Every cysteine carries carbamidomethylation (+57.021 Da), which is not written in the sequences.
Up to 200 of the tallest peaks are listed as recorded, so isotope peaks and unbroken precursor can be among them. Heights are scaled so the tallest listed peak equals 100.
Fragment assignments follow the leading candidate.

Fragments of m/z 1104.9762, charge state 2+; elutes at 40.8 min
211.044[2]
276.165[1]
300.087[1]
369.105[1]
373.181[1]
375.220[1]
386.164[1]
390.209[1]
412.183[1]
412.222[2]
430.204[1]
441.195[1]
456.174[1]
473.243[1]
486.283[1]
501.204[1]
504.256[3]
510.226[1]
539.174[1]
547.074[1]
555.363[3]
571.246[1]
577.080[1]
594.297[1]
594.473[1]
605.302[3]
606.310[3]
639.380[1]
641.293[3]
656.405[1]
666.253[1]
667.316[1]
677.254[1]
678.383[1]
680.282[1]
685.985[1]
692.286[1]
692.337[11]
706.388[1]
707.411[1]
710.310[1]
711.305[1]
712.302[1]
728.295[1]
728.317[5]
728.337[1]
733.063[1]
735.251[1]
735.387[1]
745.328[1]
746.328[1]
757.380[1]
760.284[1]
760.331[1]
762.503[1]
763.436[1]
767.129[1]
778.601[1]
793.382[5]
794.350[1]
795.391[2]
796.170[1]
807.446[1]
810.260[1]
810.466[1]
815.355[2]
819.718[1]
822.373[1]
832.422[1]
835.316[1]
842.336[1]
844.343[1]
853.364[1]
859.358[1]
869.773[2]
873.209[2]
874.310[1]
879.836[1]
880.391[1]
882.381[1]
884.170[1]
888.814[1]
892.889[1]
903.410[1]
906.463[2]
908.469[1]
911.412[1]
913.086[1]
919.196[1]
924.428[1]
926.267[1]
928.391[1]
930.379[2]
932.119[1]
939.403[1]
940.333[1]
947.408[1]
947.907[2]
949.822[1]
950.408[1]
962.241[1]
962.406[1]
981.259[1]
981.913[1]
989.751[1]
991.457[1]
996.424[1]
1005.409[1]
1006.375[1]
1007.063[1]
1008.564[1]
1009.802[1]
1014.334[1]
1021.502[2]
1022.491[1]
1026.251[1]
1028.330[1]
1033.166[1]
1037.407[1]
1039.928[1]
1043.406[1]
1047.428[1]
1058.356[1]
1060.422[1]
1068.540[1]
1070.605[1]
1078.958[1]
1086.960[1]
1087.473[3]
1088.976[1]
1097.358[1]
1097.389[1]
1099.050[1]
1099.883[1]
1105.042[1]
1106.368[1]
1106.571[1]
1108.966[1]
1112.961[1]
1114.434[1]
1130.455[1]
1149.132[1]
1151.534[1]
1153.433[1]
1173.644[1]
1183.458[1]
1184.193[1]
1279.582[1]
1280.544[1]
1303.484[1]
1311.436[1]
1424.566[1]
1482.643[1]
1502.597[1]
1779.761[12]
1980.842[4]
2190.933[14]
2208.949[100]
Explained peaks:
276.165 y2 +TR
390.209 y3 +N
504.256 y4 +N
605.302 y5 +T
692.337 y6 +S
793.382 y7 +T
906.463 y8 +L
1021.502 y9 +D
1279.582 y11 +EE
1779.761 y16
947.408 y17++ +N
1980.842 y18 +S
641.293 b6
728.317 b7 +S
815.355 b8 +S
930.379 b9 +D
1303.484 b12 +EED
373.181 y3-NH3
981.913 y18-H2O++
412.183 b4-H2O
510.226 b5-NH3
710.310 b7-H2O
711.305 b7-NH3
2208.949 precursor
Ranking:
  VESNPNSSDEEDLTSTNNTR - 0.99
PTMs: none; Cleavages seen: 15 of 19; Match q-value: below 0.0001; From protein: Uncharacterized transporter C794.04c (SPCC794.04c, O59814); Organism: Schizosaccharomyces pombe; Observed mass: 2207.938 Da

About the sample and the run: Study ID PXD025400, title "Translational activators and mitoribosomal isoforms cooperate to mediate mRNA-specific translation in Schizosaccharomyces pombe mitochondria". Sample organism: Schizosaccharomyces pombe 927. Conditions of this sample: material: mitochondria; extract: anti-cMyc immunoprecipitate. Digestion protease: trypsin. Instrument = timsTOF Pro.